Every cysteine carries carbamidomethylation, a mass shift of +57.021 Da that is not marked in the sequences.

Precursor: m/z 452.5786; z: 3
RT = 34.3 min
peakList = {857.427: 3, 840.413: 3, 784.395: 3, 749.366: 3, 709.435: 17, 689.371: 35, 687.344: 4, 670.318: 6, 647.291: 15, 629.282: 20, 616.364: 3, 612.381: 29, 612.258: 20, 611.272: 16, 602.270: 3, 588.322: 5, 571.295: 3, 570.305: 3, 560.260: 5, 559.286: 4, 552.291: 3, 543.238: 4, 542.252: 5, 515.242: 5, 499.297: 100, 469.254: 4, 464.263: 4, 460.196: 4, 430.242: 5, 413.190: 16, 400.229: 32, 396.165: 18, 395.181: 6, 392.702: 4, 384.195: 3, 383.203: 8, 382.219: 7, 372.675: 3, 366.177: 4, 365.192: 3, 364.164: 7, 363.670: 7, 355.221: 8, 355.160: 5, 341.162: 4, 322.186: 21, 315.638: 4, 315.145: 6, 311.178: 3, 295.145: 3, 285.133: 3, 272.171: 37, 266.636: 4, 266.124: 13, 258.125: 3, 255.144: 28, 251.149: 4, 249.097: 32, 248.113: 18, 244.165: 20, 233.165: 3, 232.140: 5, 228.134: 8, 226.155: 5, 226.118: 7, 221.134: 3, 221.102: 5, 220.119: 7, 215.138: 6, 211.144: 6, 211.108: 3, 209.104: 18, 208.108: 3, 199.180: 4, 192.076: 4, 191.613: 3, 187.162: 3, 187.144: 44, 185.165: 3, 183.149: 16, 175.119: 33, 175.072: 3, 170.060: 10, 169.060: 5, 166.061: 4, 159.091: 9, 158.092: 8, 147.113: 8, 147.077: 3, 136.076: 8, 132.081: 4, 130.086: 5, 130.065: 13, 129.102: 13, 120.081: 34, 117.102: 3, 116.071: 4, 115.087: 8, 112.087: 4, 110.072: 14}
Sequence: QHFFSPLVQPR
ID confidence: very strong
Modified residues: none | Formula: C64H94N18O15 | Monoisotopic mass: 1354.7146 Da | Mass error: -0.5 ppm | Observed mass: 1354.714 Da | Order taken from the database: Q1-H2
Fragment matches: 175.119 -> y1 | 272.171 -> y2 | 400.229 -> y3 | 499.297 -> y4 | 612.381 -> y5 | 709.435 -> y6 | 355.221 -> y6++ | 266.124 -> b2 | 413.190 -> b3 | 560.260 -> b4 | 647.291 -> b5 | 372.675 -> b6++ | 857.427 -> b7 | 158.092 -> y1-NH3 | 255.144 -> y2-NH3 | 382.219 -> y3-H2O | 383.203 -> y3-NH3 | 248.113 -> b2-H2O | 249.097 -> b2-NH3 | 395.181 -> b3-H2O | 396.165 -> b3-NH3 | 542.252 -> b4-H2O | 543.238 -> b4-NH3 | 629.282 -> b5-H2O | 315.145 -> b5-H2O++ | 315.638 -> b5-NH3++ | 363.670 -> b6-H2O++ | 364.164 -> b6-NH3++ | 183.149 -> internal PL-CO | 211.144 -> internal PL | 226.118 -> internal QP | 228.134 -> internal VQ | 285.133 -> internal HF | 295.145 -> internal FF | 110.072 -> imm(H) | 112.087 -> imm(R-NH3) | 120.081 -> imm(F)

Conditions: The protease here was trypsin. Data were collected with HCD fragmentation on Q Exactive.